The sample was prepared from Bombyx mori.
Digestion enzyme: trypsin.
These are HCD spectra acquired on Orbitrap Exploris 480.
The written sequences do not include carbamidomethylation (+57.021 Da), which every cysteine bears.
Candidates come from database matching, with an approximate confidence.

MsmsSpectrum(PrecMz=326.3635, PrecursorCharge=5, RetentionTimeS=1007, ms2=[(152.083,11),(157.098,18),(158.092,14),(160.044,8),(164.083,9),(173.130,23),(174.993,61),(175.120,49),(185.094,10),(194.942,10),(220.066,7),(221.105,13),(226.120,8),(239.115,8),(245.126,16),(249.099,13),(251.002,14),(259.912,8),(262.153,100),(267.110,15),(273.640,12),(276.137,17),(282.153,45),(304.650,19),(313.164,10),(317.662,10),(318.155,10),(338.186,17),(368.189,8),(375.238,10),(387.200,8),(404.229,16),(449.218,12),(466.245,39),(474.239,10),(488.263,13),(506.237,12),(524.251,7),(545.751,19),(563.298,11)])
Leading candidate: HEEKKDEHGYISR
P(correct): 0.98
Could also be: none
Modified residues: none
Calculated mass: 1626.7750 Da
Precursor mass error: +3.7 ppm
Share of listed intensity explained: 36%
Bond coverage: 6 of 12
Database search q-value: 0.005
Order not shown by the fragments: H1-E2, E3-K4, K5-G9
Ions assigned: 158.092 y1-NH3 | 175.120 y1 | 239.115 a2 | 245.126 y2-NH3 | 249.099 b2-H2O | 262.153 y2 | 267.110 b2 | 375.238 y3 | 506.237 b4-H2O | 524.251 b4 | 545.751 b9++